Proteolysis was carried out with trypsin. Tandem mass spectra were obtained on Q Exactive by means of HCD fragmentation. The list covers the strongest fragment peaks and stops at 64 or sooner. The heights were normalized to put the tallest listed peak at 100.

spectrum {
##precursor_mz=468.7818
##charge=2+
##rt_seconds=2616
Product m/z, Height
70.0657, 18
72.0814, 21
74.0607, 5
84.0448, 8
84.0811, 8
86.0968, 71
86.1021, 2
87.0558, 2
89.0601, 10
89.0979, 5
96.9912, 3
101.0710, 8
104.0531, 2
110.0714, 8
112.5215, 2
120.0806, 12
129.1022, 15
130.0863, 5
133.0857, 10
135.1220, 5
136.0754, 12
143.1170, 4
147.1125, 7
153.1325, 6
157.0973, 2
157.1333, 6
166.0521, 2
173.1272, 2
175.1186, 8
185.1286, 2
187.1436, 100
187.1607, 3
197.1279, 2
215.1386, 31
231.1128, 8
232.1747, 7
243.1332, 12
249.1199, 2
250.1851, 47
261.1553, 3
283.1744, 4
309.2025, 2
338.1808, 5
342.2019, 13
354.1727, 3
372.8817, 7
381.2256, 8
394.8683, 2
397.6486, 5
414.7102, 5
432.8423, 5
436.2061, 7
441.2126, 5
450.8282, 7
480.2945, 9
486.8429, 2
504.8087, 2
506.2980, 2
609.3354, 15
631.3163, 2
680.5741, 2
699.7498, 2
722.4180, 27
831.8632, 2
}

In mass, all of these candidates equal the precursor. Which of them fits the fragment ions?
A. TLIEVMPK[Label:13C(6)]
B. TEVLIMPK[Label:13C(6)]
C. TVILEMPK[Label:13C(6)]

Choice A, TLIEVMPK[Label:13C(6)]. Matched b and y ions stand at 7 for A, 3 for B and 3 for C.

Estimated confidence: 99%
Peak labels:
a2 187.1436
Imm-L/I 86.0968
y2 250.1851
b2 215.1386
y6 722.4180
Imm-V 72.0814
Imm-P 70.0657
y5 609.3354
int(IEV) 342.2019
int(IE) 243.1332
y4 480.2945
y3 381.2256
Imm-E-H2O 84.0448
y2-H2O 232.1747
y1 153.1325
y1-H2O 135.1220
a1 74.0607
Imm-M 104.0531
b2-H2O 197.1279